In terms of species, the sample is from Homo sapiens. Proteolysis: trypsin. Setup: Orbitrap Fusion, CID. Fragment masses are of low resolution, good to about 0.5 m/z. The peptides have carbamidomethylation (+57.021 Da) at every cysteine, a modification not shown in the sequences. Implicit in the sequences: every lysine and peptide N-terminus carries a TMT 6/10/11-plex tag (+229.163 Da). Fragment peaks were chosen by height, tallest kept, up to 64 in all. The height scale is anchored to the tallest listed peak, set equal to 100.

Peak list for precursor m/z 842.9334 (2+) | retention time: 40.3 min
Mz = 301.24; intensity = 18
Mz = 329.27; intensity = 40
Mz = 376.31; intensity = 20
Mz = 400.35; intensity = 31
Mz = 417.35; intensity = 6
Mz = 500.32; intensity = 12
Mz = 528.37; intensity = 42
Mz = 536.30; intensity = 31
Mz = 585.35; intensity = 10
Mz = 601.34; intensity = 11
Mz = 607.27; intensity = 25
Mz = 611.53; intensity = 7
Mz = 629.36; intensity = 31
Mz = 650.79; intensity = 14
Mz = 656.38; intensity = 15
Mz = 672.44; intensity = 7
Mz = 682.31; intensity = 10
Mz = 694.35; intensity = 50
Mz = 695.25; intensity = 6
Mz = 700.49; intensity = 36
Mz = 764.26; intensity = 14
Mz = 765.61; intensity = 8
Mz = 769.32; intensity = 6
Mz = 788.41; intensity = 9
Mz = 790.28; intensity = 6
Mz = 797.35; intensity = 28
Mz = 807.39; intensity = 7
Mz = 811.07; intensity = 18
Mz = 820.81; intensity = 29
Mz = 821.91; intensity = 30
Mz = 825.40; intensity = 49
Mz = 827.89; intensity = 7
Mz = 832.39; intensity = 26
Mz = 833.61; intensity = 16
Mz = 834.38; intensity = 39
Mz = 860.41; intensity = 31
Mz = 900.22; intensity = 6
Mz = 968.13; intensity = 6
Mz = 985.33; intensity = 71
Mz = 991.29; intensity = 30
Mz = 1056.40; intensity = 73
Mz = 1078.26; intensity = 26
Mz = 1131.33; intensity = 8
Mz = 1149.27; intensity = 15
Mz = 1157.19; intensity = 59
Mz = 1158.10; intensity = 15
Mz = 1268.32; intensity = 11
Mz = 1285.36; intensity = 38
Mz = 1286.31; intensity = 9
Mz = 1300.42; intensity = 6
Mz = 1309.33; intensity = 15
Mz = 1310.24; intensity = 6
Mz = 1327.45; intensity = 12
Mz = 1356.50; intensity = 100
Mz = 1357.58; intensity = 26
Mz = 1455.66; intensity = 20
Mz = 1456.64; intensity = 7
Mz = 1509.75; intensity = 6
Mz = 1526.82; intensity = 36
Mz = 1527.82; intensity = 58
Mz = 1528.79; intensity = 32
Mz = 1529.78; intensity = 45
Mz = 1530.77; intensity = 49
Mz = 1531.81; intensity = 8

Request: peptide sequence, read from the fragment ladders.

For precursor m/z 842.9334 and charge 2+: neutral mass 1683.852 Da.

For the y series, read from the C-terminus and start from water plus a proton (19.018):
y1 376.31: +357.29 = K(+229.16)
y2 536.30: +159.99 = C(+57.02)
y3 607.27: +70.97 = A
y4 694.35: +87.08 = S
y5 825.40: +131.05 = M
y6 985.33: +159.93 = C(+57.02)
y7 1056.40: +71.07 = A
y8 1157.19: +100.79 = T
y9 1285.36: +128.17 = Q
y10 1356.50: +71.14 = A
Interval from the last y ion to the full peptide (MH+): 328.36 = V with the terminal +229.16

Stepping through the b ions from the N-terminus, beginning from a proton (1.007):
b1 329.27: +328.26 = V with the terminal +229.16
b2 400.35: +71.08 = A
b3 528.37: +128.02 = Q
b4 629.36: +100.99 = T
b5 700.49: +71.13 = A
b6 860.41: +159.92 = C(+57.02)
b7 991.29: +130.88 = M
b8 1078.26: +86.97 = S
b10 1309.33: +231.07 = a gap, perhaps A + C(+57.02)
MH+ - H2O - last b ion: 357.52 = K(+229.16)

Peptide match VAQTACMSACK; calc. mass 1683.851 Da.

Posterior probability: 99%
Ions assigned: 1356.50 (y10), 1056.40 (y7), 985.33 (y6), 1157.19 (y8), 694.35 (y4), 825.40 (y5), 528.37 (b3), 329.27 (b1), 834.38 (precursor-H2O 2+), 1285.36 (y9), 700.49 (b5), 400.35 (b2), 536.30 (y2), 629.36 (b4), 860.41 (b6), 991.29 (b7), 1357.58 (y10 isotope), 1078.26 (b8), 832.39 (a6), 607.27 (y3), 376.31 (y1), 301.24 (a1), 1309.33 (b10), 1158.10 (y8 isotope), 500.32 (a3), 601.34 (a4), 682.31 (b5-H2O), 1286.31 (y9 isotope), 1131.33 (b9-H2O), 807.39 (y5-H2O), 672.44 (a5), 611.53 (b4-H2O), 1310.24 (b10 isotope), 695.25 (y4 isotope)